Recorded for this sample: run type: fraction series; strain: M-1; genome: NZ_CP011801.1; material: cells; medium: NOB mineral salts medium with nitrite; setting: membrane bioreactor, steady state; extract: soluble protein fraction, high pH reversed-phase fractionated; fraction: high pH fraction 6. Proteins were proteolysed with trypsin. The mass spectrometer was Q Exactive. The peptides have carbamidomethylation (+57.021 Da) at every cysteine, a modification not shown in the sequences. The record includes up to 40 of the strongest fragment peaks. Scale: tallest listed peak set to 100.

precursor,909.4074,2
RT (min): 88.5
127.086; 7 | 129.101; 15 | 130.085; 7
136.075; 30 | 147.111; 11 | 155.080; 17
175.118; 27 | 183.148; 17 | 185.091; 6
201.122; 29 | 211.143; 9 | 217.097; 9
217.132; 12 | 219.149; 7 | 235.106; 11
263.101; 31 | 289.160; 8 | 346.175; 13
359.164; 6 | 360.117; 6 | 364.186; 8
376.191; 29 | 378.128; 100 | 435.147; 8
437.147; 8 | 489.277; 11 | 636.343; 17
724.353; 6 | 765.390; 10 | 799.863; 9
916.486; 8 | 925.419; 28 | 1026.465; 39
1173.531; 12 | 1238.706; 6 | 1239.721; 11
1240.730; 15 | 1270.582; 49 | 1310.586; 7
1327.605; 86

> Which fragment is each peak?
y1 (175.118); y2 (289.160); y3 (376.191); y4 (489.277); y5 (636.343); y6 (765.390); y7 (925.419); y8 (1026.465); y9 (1173.531); y10 (1270.582); y11 (1327.605); b2 (263.101); b3 (378.128); y3-NH3 (359.164); y11-NH3 (1310.586); b3-H2O (360.117); a2 (235.106); int. GP-CO (127.086); int. GP (155.080); int. IS (201.122); int. PFT (346.175); int. CEF (437.147)

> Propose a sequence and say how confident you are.
FDDIGPFTCEFISNR
Reliability: confident
Could also be: nothing close

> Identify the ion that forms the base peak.
The m/z 378.128 peak is b3, meaning the first 3 residues (FDD), charge 1+.

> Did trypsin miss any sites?
There are none.